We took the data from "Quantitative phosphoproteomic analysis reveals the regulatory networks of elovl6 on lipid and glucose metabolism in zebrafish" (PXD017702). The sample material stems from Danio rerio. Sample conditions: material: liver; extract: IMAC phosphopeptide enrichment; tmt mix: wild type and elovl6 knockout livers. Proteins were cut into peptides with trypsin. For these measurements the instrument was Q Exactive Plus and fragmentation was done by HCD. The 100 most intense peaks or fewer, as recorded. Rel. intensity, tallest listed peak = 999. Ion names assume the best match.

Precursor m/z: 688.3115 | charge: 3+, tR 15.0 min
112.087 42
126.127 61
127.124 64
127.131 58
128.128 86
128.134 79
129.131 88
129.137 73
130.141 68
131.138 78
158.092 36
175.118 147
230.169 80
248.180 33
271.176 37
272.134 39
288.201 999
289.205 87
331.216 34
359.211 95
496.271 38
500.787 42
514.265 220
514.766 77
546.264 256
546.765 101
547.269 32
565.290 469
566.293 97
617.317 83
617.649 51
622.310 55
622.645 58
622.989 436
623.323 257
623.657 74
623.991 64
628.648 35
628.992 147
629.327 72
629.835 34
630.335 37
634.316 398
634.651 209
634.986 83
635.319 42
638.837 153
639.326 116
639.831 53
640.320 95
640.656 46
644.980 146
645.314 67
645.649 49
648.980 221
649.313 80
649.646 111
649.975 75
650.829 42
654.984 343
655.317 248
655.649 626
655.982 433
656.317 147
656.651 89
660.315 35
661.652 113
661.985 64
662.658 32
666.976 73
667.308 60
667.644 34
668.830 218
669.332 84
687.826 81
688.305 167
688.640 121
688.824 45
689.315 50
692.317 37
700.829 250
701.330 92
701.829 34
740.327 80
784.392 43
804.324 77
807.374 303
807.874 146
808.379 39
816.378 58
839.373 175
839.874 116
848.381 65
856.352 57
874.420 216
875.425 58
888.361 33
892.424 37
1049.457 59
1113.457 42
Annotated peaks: 175.118: y1 +R, 288.201: y2 +L, 848.381: y7, 546.264: y9²⁺ +SR, 700.829: y12²⁺ +PPD, 359.211: b1 +(tmt)-E, 496.271: b2 +H, 888.361: b13²⁺, 158.092: y1-NH3, 271.176: y2-NH3, 784.392: y7-CH4SO, 514.265: y9-CH4SO²⁺, 668.830: y12-CH4SO²⁺, 692.317: y12-NH3²⁺, 565.290: b3-H3PO4, 874.420: b6-H3PO4, 331.216: a1, 655.649: precursor-H3PO4³⁺, 666.976: precursor-CH4SO³⁺, 688.305: precursor³⁺, 667.308: int PDSRPN, 112.087: imm. R-NH3, 230.169: whole tag, 126.127: reporter, 127.124: reporter, 127.131: reporter, 128.128: reporter, 128.134: reporter, 129.131: reporter, 129.137: reporter, 130.141: reporter, 131.138: reporter, 289.205: y2 13C, 514.766: y9-CH4SO²⁺ 13C, 546.765: y9²⁺ 13C, 547.269: y9²⁺ 13C2, 566.293: b3-H3PO4 13C, 655.982: precursor-H3PO4³⁺ 13C, 656.317: precursor-H3PO4³⁺ 13C2, 656.651: precursor-H3PO4³⁺ 13C3, 669.332: y12-CH4SO²⁺ 13C, 688.640: precursor³⁺ 13C, 701.330: y12²⁺ 13C, 701.829: y12²⁺ 13C2, 875.425: b6-H3PO4 13C
Putative peptide: (tmt)-EHS(ph)PPDSRPNM(ox)SDLR
Confidence: 98%
Theoretical neutral mass: 2061.9142 Da
Precursor error: -0.7 ppm
Share of listed intensity explained: 53%
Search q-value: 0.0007
Source protein: Uncharacterized protein isoform X1 (LOC100329848, A0AC58IZY6)
Species: Danio rerio
Observed mass: 2061.913 Da
Stretches of unproven order: P4-D6, S7-R8, P9-D13